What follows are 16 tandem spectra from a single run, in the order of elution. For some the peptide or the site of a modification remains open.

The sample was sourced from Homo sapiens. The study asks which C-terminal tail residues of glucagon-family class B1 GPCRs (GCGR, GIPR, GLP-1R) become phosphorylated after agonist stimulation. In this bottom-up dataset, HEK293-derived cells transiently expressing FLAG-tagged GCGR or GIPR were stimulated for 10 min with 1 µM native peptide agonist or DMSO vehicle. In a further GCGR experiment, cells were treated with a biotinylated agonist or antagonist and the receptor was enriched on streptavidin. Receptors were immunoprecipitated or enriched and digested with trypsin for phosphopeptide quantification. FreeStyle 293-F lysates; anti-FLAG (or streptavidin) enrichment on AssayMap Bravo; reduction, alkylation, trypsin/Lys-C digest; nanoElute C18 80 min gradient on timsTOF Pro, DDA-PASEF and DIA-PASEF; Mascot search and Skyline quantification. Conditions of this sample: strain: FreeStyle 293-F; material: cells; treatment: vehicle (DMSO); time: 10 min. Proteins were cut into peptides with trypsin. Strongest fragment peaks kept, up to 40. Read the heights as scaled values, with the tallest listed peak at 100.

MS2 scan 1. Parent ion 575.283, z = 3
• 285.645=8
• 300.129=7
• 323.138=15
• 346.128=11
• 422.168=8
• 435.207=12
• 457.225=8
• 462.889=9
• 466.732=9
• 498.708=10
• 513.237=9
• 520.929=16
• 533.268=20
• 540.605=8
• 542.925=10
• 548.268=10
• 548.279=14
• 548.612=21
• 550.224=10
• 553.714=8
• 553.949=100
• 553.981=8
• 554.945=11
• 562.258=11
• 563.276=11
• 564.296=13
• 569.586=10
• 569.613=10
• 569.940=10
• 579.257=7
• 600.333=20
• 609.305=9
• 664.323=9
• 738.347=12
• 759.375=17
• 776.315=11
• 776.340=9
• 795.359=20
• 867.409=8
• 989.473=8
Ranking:
* [Carbamidomethyl]-RM[Oxidation]FGGPGTASRPSSSR 30%
* other 70%
Peaks accounted for:
533.268  y5
553.949  parent-CH4SO(3+)
569.613  parent-NH3(3+)
759.375  y7-NH3
776.340  b7

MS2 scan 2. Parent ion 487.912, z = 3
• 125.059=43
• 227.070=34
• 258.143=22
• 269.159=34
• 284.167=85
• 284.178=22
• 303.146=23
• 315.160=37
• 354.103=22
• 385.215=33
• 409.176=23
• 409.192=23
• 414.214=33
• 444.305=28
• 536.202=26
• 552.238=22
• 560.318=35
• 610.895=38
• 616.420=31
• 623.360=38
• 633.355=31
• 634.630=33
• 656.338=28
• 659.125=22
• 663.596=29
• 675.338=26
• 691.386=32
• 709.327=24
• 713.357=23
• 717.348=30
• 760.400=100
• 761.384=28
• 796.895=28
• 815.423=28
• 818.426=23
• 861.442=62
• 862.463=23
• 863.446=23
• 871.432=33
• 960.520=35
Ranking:
* [Carbamidomethyl]-SLEDVTAEYIHK 65%
* other 35%
Peaks accounted for:
258.143  b2
284.167  y2
414.214  int YIH
560.318  y4
760.400  y6
861.442  y7
960.520  y8

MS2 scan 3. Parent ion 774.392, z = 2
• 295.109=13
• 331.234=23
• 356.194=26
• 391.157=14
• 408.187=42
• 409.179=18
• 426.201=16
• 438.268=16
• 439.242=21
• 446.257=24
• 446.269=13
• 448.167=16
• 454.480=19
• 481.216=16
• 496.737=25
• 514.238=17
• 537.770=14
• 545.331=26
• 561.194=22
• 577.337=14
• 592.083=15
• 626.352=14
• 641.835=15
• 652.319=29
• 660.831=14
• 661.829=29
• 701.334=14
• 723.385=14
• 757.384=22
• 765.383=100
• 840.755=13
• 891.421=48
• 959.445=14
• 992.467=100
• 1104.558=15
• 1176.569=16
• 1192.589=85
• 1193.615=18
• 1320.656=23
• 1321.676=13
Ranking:
* QVQSLTC[Carbamidomethyl]E[Carbamidomethyl]VDALK 90%
Calculated monoisotopic mass: 1546.7661 Da | Backbone bonds with an ion: 7 of 12 | Protein's organism: Homo sapiens
Peaks accounted for:
331.234  y3
356.194  b3
426.201  b4-NH3
446.257  y4
496.737  y8(2+)
545.331  y5
561.194  int C[Carbamidomethyl]E[Carbamidomethyl]VD
652.319  y11-NH3(2+)
660.831  y11(2+)
765.383  parent-H2O(2+)
891.421  y7
992.467  y8
1192.589  y10
1320.656  y11

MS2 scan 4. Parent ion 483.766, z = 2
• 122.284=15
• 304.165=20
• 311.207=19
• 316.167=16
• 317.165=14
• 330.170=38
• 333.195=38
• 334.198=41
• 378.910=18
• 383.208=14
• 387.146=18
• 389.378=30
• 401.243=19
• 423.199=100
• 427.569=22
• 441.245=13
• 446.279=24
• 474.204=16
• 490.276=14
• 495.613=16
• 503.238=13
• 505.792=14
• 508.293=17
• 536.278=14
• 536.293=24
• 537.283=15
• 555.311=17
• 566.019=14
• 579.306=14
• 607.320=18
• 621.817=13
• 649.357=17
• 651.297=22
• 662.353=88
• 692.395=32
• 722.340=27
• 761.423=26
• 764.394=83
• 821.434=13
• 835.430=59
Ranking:
* [Carbamidomethyl]-IDHILDAL 45%
* IDH[Carbamidomethyl]ILDAL 15%
* other 40%
These differ only in where the modification sits.
Peaks accounted for (first sequence):
423.199  b3
536.278  b4
649.357  b5
764.394  b6
835.430  b7

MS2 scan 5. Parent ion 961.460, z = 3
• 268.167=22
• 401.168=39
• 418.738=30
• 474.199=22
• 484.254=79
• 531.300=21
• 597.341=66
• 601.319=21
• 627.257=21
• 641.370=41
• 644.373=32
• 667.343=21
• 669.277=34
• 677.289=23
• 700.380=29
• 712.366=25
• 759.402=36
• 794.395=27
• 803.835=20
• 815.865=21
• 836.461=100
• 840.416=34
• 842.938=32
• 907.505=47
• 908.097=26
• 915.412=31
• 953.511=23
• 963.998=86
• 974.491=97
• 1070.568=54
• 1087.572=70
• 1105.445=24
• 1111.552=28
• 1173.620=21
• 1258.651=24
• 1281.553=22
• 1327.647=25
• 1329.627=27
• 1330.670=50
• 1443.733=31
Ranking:
* VEGDTC[Carbamidomethyl]SLNEFTITGSTYAPIGEVH[Carbamidomethyl]K 30%
* VEGDTC[Carbamidomethyl]SLNEFTITGSTYAPIGE[Carbamidomethyl]VHK 10%
* other 60%
These differ only in where the modification sits.
Peaks accounted for (first sequence):
268.167  int PIG
401.168  b4
418.738  y7(2+)
836.461  y7
907.505  y8
1070.568  y9
1105.445  b10
1258.651  y11
1327.647  y24(2+)

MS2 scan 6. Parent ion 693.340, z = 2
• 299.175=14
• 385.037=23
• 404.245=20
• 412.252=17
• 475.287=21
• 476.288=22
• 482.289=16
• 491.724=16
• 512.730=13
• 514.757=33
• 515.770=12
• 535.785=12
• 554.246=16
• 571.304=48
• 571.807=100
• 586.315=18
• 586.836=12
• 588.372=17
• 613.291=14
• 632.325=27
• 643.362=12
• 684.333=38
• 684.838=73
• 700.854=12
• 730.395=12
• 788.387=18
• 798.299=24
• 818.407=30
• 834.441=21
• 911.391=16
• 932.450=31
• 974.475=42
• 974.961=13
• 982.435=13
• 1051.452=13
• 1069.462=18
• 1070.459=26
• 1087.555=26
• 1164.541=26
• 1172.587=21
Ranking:
* EDLH[Carbamidomethyl]DMLASLGK 75%
* other 25%
Peaks accounted for:
404.245  y4
475.287  y5
491.724  b8(2+)
514.757  y9(2+)
571.304  y10(2+)
588.372  y6
684.333  parent-H2O(2+)
684.838  parent-NH3(2+)
798.299  b6
834.441  y8
911.391  b7
982.435  b8
1051.452  b9-H2O
1069.462  b9
1164.541  b10-H2O

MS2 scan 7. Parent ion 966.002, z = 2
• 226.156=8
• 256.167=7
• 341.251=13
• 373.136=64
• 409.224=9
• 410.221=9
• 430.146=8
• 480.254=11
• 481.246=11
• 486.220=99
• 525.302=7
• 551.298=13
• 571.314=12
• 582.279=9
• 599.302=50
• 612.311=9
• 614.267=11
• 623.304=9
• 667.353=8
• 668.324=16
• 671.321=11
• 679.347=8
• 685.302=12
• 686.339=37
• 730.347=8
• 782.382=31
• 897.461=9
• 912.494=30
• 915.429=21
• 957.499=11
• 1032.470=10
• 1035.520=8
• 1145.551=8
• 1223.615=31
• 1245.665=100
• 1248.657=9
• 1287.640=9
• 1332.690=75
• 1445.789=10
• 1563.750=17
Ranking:
* [Carbamidomethyl]-GEELLSPLNLEQAAYAR 70%
* other 30%
Peaks accounted for:
373.136  b3
409.224  y3
480.254  y4
486.220  b4
551.298  y5
599.302  b5
668.324  b6-H2O
679.347  y6
686.339  b6
957.499  parent-NH3(2+)
1035.520  y9
1245.665  y11
1332.690  y12
1445.789  y13

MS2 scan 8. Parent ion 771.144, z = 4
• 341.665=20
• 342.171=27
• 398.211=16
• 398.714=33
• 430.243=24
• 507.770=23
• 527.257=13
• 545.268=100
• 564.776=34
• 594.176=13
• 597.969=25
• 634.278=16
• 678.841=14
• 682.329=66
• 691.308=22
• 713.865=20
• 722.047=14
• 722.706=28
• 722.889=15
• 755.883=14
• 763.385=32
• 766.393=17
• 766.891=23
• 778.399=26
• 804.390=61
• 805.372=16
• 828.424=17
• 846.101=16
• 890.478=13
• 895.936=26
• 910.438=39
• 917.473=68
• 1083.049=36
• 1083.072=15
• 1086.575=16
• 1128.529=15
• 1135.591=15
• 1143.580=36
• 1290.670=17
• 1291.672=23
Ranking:
* EREEFLIPIYHQVAVQFADLHDTPGR via the M+1 peak 45%
* EREEFLIPIYHQ[Deamidated]VAVQFADLHDTPGR 30%
* EREEFLIPIYHQVAVQ[Deamidated]FADLHDTPGR 10%
* other 15%
Protein's organism: Homo sapiens
Peaks accounted for (first sequence):
341.665  y6(2+)
398.211  y7(2+)
398.714  y7(2+) isotope
430.243  y4
507.770  b8(2+)
527.257  y5-H2O
545.268  y5
564.776  y10(2+)
682.329  y6
691.308  b5
713.865  y13(2+)
722.047  y19(3+)
763.385  y14(2+)
766.393  parent-H2O(4+)
778.399  b12(2+)
804.390  b6
846.101  b21(3+)
895.936  y16(2+)
910.438  y8
917.473  b7
1128.529  y10
1143.580  b19(2+)
1290.670  b10
1291.672  b10 isotope

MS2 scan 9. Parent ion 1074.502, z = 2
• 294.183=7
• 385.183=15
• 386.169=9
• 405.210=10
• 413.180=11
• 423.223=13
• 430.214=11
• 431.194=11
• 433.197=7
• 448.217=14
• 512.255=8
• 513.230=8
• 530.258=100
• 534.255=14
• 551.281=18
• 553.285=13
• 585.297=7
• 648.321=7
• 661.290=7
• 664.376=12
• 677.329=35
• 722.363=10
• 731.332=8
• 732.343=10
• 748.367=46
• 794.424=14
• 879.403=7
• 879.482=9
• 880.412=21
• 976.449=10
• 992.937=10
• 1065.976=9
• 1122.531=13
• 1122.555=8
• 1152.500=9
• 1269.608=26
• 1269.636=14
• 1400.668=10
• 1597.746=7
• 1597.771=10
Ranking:
* [Carbamidomethyl]-ATSNVFAMFDQSQIQEFK 75%
* other 25%
Peaks accounted for:
294.183  y2
405.210  y3-H2O
413.180  b4-H2O
423.223  y3
431.194  b4
512.255  b5-H2O
513.230  b5-NH3
530.258  b5
534.255  y4-NH3
551.281  y4
664.376  y5
677.329  b6
731.332  b7-NH3
748.367  b7
879.403  b8
1065.976  parent-NH3(2+)
1122.531  y9
1269.608  y10
1400.668  y11
1597.746  b14

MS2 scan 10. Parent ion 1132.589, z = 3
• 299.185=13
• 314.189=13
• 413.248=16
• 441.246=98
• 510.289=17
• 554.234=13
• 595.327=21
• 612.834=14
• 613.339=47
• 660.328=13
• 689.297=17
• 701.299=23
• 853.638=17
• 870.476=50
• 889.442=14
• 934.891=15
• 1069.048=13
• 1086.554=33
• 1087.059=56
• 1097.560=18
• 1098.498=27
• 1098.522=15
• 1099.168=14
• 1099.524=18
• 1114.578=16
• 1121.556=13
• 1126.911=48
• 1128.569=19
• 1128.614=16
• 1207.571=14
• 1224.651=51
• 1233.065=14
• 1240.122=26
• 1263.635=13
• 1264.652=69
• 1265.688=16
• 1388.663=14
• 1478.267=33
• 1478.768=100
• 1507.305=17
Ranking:
* [Carbamidomethyl]-AIAQPGPILPSHLNSFIDENPSGLPIGEALDR 35%
* other 65%
Peaks accounted for:
413.248  a4
441.246  b4
595.327  b6
612.834  y12(2+)
660.328  y6
870.476  y8
1086.554  b20(2+)
1087.059  b20(2+) isotope
1126.911  parent-NH3(3+)
1224.651  y12
1263.635  b24(2+)
1478.267  y28(2+)
1478.768  y28(2+) isotope

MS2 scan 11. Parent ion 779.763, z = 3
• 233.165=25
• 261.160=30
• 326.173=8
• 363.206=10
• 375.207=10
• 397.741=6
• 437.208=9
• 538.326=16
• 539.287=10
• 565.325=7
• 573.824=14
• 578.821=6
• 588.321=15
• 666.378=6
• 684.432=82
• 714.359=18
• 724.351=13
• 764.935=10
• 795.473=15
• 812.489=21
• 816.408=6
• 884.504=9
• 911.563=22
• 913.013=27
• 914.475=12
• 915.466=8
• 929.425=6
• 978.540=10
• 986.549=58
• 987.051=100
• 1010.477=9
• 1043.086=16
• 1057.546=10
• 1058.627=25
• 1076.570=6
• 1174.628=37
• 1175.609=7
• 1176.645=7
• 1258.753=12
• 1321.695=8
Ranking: no reliable match

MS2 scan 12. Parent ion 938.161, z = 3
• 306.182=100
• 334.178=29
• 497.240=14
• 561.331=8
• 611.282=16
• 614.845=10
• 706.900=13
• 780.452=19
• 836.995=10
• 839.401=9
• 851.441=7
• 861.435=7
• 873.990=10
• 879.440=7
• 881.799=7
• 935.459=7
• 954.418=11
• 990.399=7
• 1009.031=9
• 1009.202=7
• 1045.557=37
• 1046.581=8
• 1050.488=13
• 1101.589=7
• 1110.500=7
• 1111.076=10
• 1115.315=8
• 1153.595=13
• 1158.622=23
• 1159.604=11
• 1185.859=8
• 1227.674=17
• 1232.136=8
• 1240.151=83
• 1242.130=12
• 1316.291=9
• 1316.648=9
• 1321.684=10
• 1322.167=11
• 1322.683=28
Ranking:
* [Carbamidomethyl]-LYYNLDDIAYVGKPLVDIETEALK 40%
* other 60%
Peaks accounted for:
306.182  a2
334.178  b2
497.240  b3
561.331  y5
611.282  b4
706.900  y13(2+)
839.401  b6
954.418  b7
1050.488  b8-NH3
1101.589  y20(2+)
1158.622  y21(2+)
1227.674  y11
1240.151  y22(2+)
1321.684  y23(2+)

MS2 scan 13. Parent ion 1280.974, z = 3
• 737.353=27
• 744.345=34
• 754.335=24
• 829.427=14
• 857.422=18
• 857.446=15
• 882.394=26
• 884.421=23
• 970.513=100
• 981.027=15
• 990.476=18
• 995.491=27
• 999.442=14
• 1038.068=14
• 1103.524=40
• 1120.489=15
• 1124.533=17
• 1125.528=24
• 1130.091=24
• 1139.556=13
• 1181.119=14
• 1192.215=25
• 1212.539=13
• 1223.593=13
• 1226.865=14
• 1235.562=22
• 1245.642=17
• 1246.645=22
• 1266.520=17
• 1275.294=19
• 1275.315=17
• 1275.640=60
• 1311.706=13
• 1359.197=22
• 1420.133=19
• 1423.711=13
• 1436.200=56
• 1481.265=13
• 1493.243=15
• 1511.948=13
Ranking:
* [Carbamidomethyl]-LSELEDLLPSRPEVPNIIGETEEVELQEFDSTR 35%
* other 65%
Peaks accounted for:
744.345  b6
754.335  y6
829.427  a7
857.422  b7
882.394  y7
970.513  b8
995.491  y8
1103.524  y19(2+)
1124.533  y9
1130.091  b20(2+)
1223.593  y10
1275.294  parent-NH3(3+)
1359.197  b24(2+)
1423.711  b25(2+)
1436.200  y25(2+)

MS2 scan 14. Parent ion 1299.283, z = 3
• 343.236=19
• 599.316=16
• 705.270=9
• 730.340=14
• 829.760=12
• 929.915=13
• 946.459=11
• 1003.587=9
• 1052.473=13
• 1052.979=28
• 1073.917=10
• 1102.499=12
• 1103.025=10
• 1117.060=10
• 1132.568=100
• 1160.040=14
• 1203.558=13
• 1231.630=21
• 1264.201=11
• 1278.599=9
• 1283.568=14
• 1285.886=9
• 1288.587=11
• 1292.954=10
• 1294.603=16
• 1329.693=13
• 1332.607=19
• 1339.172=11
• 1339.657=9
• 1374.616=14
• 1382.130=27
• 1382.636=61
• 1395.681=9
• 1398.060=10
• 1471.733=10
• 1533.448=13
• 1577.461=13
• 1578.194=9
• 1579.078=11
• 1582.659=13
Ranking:
* ALEWVGHTIC[Carbamidomethyl]N[Deamidated]DFQDAFVVDSC[Carbamidomethyl]VVPEGDFPFPVK 40%
* ALEWVGHTIC[Carbamidomethyl]NDFQDAFVVDSC[Carbamidomethyl]VVPEGDFPFPVK via the M+1 peak 30%
* ALEWVGHTIC[Carbamidomethyl]NDFQ[Deamidated]DAFVVDSC[Carbamidomethyl]VVPEGDFPFPVK 15%
* other 15%
Peaks accounted for (first sequence):
343.236  y3
599.316  b5
929.915  b16(2+)
1052.979  b18(2+)
1102.499  b19(2+)
1132.568  y10
1160.040  b20(2+)
1203.558  b21(2+)
1231.630  y11
1283.568  b22(2+)
1382.636  b24(2+)

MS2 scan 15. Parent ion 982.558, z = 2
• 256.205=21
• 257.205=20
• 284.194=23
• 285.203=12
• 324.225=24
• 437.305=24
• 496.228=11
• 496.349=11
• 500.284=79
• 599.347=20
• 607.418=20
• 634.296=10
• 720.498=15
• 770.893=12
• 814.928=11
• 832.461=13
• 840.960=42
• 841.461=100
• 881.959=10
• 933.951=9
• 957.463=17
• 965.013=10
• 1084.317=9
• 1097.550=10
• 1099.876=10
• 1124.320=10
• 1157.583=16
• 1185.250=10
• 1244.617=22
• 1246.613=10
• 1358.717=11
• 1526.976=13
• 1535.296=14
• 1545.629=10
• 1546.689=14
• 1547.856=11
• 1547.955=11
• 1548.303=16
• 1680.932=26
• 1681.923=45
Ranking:
* [Carbamidomethyl]-LIPLLLSSLNDEVPEVR 35%
* other 65%
Peaks accounted for:
256.205  a2
284.194  b2
500.284  y4
599.347  y5
607.418  b5
720.498  b6
832.461  y15-NH3(2+)
840.960  y15(2+)
957.463  y8
1157.583  y10
1244.617  y11
1680.932  y15
1681.923  y15 isotope

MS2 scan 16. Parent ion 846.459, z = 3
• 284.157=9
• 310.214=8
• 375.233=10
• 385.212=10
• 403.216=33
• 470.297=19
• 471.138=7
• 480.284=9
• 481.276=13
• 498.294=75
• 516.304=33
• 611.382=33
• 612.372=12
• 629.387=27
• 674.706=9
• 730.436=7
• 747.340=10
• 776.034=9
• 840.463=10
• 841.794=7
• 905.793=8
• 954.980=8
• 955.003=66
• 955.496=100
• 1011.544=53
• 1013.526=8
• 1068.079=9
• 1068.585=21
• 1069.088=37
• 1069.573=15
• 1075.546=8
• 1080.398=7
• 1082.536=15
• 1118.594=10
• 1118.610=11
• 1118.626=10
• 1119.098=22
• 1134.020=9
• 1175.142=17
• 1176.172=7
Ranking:
* STLTLIPLLGVHEVVFAFVTDEH 90%
Calculated monoisotopic mass: 2536.3577 Da | Backbone bonds with an ion: 6 of 22 | Protein's organism: Homo sapiens
Peaks accounted for:
284.157  b3-H2O
385.212  b4-H2O
403.216  b4
498.294  b5-H2O
516.304  b5
611.382  b6-H2O
629.387  b6
747.340  y6
840.463  parent-H2O(3+)
955.003  y17(2+)
1011.544  y18(2+)
1068.079  y19(2+)
1068.585  y19(2+) isotope
1069.088  y19(2+) 2nd isotope
1118.610  y20(2+)
1175.142  y21(2+)